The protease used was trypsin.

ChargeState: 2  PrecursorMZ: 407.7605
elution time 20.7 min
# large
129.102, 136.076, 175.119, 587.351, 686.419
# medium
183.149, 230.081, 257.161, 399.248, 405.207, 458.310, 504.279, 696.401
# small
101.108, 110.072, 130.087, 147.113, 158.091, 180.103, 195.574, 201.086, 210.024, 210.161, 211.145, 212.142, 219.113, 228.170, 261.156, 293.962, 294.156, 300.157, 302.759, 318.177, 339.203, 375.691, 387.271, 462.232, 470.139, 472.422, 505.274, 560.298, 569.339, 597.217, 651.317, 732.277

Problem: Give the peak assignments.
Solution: y1+ = 175.119, y3+ = 387.271, y4+ = 458.310, y5+ = 587.351, y6+ = 686.419, b2+ = 228.170, y1-NH3+ = 158.091, y2-NH3+ = 257.161, y5-H2O+ = 569.339, b2-H2O+ = 210.161, b2-NH3+ = 211.145, b3-H2O+ = 339.203, a1+ = 101.108, prec-NH3++ = 399.248, int. EA = 201.086, int. VEA = 300.157

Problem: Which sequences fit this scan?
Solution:
#1 KVEAIVR: almost certain

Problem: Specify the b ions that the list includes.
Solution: b2.

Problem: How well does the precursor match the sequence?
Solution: -1.0 ppm, based on a calculated m/z of 407.7609.